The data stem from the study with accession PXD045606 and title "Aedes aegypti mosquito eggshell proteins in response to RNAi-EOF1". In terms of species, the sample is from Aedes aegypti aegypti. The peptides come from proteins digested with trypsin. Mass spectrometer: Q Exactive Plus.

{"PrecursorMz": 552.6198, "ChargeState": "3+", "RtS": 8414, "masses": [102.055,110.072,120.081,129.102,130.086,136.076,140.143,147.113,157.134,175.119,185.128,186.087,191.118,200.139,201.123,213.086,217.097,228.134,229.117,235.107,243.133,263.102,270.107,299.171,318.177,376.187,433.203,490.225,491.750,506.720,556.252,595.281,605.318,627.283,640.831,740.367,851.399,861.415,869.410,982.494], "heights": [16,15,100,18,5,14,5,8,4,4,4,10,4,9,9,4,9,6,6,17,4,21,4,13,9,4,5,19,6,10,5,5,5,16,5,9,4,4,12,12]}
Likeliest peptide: FDLANLLELHGDGGGK
Estimated confidence: high
Runners-up: none
Formula: C73H114N20O24; Calculated mass: 1654.8315 Da; Error: +3.7 ppm; Share of listed intensity explained: 84%; Bonds covered: 11 of 15; Protein match: Small ribosomal subunit protein eS1 (AAEL005901, Q1HRR3); Observed mass: 1654.838 Da; Order not fixed by the main ion series: F1-D2, N5-L6
Annotated peaks: y1+ 147.113; y4+ 318.177; y5+ 433.203; y6+ 490.225; y7+ 627.283; y8+ 740.367; y9+ 869.410; y10+ 982.494; y10++ 491.750; y12++ 605.318; y13++ 640.831; b2+ 263.102; b3+ 376.187; y1-H2O+ 129.102; y1-NH3+ 130.086; y9-H2O+ 851.399; a2+ 235.107; internal-LA-CO 157.134; internal-LA 185.128; internal-AN 186.087; internal-NL-CO 200.139; internal-DL-CO 201.123; internal-NL 228.134; internal-DL 229.117; internal-LE 243.133; internal-LAN 299.171; imm(E) 102.055; imm(H) 110.072; imm(F) 120.081